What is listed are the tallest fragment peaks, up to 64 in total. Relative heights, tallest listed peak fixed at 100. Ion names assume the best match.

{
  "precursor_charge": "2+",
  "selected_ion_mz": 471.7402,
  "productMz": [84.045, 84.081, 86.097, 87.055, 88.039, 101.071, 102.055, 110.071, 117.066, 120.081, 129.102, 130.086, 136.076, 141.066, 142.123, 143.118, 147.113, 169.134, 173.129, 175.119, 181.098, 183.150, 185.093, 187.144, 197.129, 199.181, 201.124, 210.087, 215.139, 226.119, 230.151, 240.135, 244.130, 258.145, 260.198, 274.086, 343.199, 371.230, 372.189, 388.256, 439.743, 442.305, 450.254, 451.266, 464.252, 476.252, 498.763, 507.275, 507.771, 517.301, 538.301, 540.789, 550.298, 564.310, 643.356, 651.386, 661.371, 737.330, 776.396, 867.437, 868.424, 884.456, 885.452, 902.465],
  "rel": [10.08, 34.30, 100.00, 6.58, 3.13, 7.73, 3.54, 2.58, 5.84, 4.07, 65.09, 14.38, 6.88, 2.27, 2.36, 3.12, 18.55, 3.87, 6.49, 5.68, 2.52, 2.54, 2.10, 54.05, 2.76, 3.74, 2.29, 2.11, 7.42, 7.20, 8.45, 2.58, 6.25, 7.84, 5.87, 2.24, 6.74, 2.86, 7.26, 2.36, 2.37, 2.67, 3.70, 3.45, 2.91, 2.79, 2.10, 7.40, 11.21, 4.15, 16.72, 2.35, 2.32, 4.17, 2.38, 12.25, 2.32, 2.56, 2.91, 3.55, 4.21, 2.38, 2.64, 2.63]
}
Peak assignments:
mz,ion
175.119,y1 +R
451.266,y3 +YI
538.301,y4 +S
651.386,y5 +I
885.452,y7 +SM[Oxidation]
867.437,y7-H2O
868.424,y7-NH3
274.086,b3-H2O
117.066,a2
439.743,parent-CH4SO^2+
86.097,imm(L/I)
136.076,imm(Y)
Potential peptides:
  GSM[Oxidation]ISYIR: firm, 99%
Mods: oxidation on M3
Chemical formula: C40H67N11O13S
Calculated monoisotopic mass: 941.4641 Da
Precursor neutral mass: 941.466 Da
Residues the ladder does not order: S2-M3, Y6-I7

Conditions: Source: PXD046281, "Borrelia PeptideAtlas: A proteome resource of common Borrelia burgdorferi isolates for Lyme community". The origin of the sample is Borreliella burgdorferi. Recorded for this sample: run type: fraction series; strain: B31-5A4; extract: total proteome, high pH reversed-phase fractionation; fraction: fraction 5.